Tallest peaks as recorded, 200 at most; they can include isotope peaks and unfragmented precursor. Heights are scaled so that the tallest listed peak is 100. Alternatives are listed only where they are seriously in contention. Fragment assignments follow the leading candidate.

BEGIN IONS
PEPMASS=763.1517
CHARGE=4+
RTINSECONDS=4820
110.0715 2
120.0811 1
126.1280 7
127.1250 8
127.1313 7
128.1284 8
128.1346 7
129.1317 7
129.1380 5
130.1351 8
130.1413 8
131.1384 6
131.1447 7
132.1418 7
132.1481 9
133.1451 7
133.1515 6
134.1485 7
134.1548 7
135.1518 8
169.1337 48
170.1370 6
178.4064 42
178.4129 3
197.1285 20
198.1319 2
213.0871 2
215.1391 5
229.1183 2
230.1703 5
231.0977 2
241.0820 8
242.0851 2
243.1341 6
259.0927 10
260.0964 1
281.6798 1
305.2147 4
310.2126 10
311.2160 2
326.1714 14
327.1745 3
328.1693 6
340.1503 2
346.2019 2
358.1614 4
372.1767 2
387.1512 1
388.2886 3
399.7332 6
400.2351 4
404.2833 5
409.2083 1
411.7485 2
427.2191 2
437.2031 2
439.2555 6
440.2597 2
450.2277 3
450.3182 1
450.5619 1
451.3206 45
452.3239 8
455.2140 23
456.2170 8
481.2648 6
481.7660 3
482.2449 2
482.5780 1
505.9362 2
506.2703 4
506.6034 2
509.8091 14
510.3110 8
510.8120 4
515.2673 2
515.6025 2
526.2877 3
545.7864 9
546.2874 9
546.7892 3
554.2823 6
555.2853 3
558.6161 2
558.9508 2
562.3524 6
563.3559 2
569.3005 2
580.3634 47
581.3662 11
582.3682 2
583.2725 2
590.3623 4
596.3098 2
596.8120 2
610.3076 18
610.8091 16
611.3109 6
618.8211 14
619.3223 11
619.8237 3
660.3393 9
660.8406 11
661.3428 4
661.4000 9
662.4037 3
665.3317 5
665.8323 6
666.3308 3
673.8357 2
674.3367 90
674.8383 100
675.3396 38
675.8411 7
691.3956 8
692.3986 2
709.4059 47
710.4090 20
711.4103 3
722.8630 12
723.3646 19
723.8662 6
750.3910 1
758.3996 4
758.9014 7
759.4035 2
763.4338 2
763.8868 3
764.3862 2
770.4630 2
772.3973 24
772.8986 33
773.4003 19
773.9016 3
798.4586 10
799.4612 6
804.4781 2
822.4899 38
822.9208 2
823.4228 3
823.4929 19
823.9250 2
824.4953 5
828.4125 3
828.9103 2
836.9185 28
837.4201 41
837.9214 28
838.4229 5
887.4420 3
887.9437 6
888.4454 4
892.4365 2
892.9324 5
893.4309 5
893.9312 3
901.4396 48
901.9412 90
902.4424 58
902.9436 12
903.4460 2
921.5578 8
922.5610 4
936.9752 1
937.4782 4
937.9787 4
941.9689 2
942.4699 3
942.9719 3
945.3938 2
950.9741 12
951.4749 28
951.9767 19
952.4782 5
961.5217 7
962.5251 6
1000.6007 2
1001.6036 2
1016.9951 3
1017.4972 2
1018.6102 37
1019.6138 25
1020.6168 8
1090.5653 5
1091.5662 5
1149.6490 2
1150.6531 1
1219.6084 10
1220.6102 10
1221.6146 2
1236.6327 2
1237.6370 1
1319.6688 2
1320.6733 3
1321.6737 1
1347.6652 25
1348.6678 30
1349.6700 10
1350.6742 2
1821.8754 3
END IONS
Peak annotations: 110.0715 imm. H, 126.1280 reporter, 127.1250 reporter, 127.1313 reporter, 128.1284 reporter, 128.1346 reporter, 129.1317 reporter, 129.1380 reporter, 130.1351 reporter, 130.1413 reporter, 131.1384 reporter, 131.1447 reporter, 132.1418 reporter, 132.1481 reporter, 133.1451 reporter, 133.1515 reporter, 134.1485 reporter, 134.1548 reporter, 135.1518 reporter, 169.1337 PV-CO internal, 170.1370 PV-CO internal isotope, 197.1285 PV internal, 198.1319 PV internal isotope, 215.1391 LE-CO internal, 229.1183 VE internal, 231.0977 EE-CO internal, 241.0820 EE-H2O internal, 242.0851 EE-H2O internal isotope, 243.1341 LE internal, 259.0927 EE internal, 260.0964 EE internal isotope, 281.6798 y2-H2O++, 305.2147 whole tag, 310.2126 PVL internal, 311.2160 PVL internal isotope, 326.1714 PVE internal, 327.1745 PVE internal isotope, 328.1693 VMP internal, 340.1503 VEE-H2O internal, 346.2019 y3-H2O++, 358.1614 VEE internal, 372.1767 LEE internal, 387.1512 EEQ internal, 399.7332 b4++, 400.2351 b4++ isotope, 404.2833 b1+, 411.7485 y4++, 439.2555 PVLE internal, 440.2597 PVLE internal isotope, 451.3206 y1+, 452.3239 y1+ isotope, 455.2140 PVEE internal, 456.2170 PVEE internal isotope, 481.2648 b5++, 481.7660 b5++ isotope, 509.8091 y6++, 510.3110 y6++ isotope, 510.8120 y6++ 2nd isotope, 545.7864 b6++, 546.2874 b6++ isotope, 546.7892 b6++ 2nd isotope, 554.2823 PVEEV internal, 555.2853 PVEEV internal isotope, 562.3524 y2-H2O+, 563.3559 y2-H2O+ isotope, 580.3634 y2+, 581.3662 y2+ isotope, 582.3682 y2+ 2nd isotope, 590.3623 b2+, 610.3076 b7++, 610.8091 b7++ isotope, 611.3109 b7++ 2nd isotope, 661.4000 b3+, 662.4037 b3+ isotope, 665.3317 b8-H2O++, 665.8323 b8-H2O++ isotope, 666.3308 b8-H2O++ 2nd isotope, 674.3367 b8++, 674.8383 b8++ isotope, 675.3396 b8++ 2nd isotope, 675.8411 b8++ 3rd isotope, 691.3956 y3-H2O+, 692.3986 y3-H2O+ isotope, 709.4059 y3+, 710.4090 y3+ isotope, 711.4103 y3+ 2nd isotope, 722.8630 b9++, 723.3646 b9++ isotope, 723.8662 b9++ 2nd isotope, 758.9014 precursor-NH3++++, 770.4630 a4+, 772.3973 b10++, 772.8986 b10++ isotope, 773.4003 b10++ 2nd isotope, 773.9016 b10++ 3rd isotope, 798.4586 b4+, 799.4612 b4+ isotope, 804.4781 y4-H2O+, 822.4899 y4+, 823.4929 y4+ isotope, 824.4953 y4+ 2nd isotope, 828.4125 b11-NH3++, 828.9103 b11-NH3++ isotope, 836.9185 b11++, 837.4201 b11++ isotope, 837.9214 b11++ 2nd isotope, 838.4229 b11++ 3rd isotope, 892.4365 b12-H2O++, 892.9324 b12-NH3++, 893.4309 b12-NH3++ isotope, 893.9312 b12-NH3++ 2nd isotope, 901.4396 b12++, 901.9412 b12++ isotope, 902.4424 b12++ 2nd isotope, 902.9436 b12++ 3rd isotope, 921.5578 y5+, 922.5610 y5+ isotope, 941.9689 b13-H2O++, 942.4699 b13-NH3++, 942.9719 b13-NH3++ isotope, 950.9741 b13++, 961.5217 b5+, 962.5251 b5+ isotope, 1000.6007 y6-H2O+, 1001.6036 y6-H2O+ isotope, 1018.6102 y6+, 1019.6138 y6+ isotope, 1020.6168 y6+ 2nd isotope, 1090.5653 b6+, 1091.5662 b6+ isotope, 1149.6490 y7+, 1150.6531 y7+ isotope, 1219.6084 b7+, 1220.6102 b7+ isotope, 1221.6146 b7+ 2nd isotope, 1319.6688 a8+, 1320.6733 a8+ isotope, 1321.6737 a8+ 2nd isotope, 1347.6652 b8+, 1348.6678 b8+ isotope, 1349.6700 b8+ 2nd isotope, 1350.6742 b8+ 3rd isotope
Peptide call: [TMTpro]-VWAHYEEQPVEEVMPVLEEK[TMTpro], high
Molecular formula: C127[13C]14H215N27[15N]4O41S | Monoisotopic mass: 3048.5764 Da | Error: +0.4 ppm | Intensity explained: 87% | Bond coverage: 19 of 19 | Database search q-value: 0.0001 | Protein match: Staphylococcal nuclease domain-containing protein 1 (SND1, Q7KZF4) | Location: 657-676 | Residues the ladder does not order: none

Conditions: The analysed material came from Homo sapiens. Protein digestion was performed with trypsin. Fragment spectra were generated by HCD and measured on Orbitrap Fusion Lumos.